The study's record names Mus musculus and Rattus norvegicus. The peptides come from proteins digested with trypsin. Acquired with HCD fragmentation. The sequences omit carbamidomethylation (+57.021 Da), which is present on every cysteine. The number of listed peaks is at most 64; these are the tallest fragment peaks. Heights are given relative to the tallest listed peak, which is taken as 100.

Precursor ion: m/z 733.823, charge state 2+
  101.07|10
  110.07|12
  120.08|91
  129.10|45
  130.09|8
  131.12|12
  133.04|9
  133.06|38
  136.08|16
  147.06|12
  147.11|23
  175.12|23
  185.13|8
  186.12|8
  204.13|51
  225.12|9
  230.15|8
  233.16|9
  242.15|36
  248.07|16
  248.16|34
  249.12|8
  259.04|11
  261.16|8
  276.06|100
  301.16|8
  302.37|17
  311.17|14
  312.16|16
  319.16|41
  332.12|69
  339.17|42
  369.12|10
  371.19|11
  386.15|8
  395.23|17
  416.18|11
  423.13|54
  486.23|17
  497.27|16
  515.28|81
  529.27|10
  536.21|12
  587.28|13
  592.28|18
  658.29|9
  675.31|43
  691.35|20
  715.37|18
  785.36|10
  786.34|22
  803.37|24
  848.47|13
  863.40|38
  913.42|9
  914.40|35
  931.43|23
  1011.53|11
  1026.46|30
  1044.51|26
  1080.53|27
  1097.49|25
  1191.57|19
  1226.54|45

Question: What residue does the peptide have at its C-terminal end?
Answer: K, lysine.

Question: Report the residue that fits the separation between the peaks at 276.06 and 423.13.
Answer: The gap amounts to 147.07; the matching residue is phenylalanine (F) at residue mass 147.07.

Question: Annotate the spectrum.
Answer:
y1	147.11
y2	204.13
y3	319.16
y5	515.28
y6	675.31
y7	803.37
y8	931.43
y9	1044.51
y10	1191.57
b2	276.06
b3	423.13
b4	536.21
y1-H2O	129.10
y1-NH3	130.09
y2-H2O	186.12
y5-H2O	497.27
y7-H2O	785.36
y7-NH3	786.34
y8-H2O	913.42
y8-NH3	914.40
y10-H2O++	587.28
a2	248.07
int FL-CO	233.16
int FL	261.16
int PVD	312.16
int QCP	386.15
immonium Q	101.07
immonium F	120.08
immonium C(cam)	133.04

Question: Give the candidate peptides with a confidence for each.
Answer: DCFLQQCPVDGK
Certainty: firm
Further peaks fit a co-eluting peptide: IQEAYGDVSGLCR/2 at m/z 734.35, with y1 175.12, b2 242.15, b3 371.19, y5 592.28, y6 691.35, y8 863.40, y9 1026.46, y10 1097.49, y11 1226.54